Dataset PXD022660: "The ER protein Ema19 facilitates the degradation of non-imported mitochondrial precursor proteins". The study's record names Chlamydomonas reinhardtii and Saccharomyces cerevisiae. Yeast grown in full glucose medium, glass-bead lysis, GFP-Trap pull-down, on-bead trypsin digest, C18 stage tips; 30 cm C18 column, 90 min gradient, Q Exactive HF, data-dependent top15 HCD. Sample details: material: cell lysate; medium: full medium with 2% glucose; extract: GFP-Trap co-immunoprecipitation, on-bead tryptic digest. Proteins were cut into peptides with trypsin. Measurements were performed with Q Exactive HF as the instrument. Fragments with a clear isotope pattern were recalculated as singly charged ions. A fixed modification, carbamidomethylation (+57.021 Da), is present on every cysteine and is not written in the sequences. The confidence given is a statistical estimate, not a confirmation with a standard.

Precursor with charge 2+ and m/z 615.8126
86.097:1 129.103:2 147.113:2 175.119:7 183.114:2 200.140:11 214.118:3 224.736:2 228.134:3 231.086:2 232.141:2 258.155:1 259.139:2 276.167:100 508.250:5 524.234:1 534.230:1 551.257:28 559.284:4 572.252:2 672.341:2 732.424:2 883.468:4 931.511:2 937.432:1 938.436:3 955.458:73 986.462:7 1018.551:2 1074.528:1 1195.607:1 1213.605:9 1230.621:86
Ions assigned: 276.167 (y2) | 1230.621 (precursor) | 955.458 (b9) | 200.140 (a2) | 986.462 (y9-NH3) | 175.119 (y1) | 559.284 (y5) | 938.436 (b9-NH3) | 228.134 (b2) | 259.139 (y2-NH3) | 672.341 (b6) | 258.155 (y2-H2O) | 86.097 (imm. L/I)
Candidates, best first:
  NISSNRPADTR (prob. 90%)
Mods: none
Calculated monoisotopic mass: 1229.6113 Da
Intensity explained: 80%
Bond coverage: 4 of 10
Taxon: Saccharomyces cerevisiae
Neutral mass: 1229.611 Da
Residues whose order the peaks leave open: N1-I2, S3-R6, P7-D9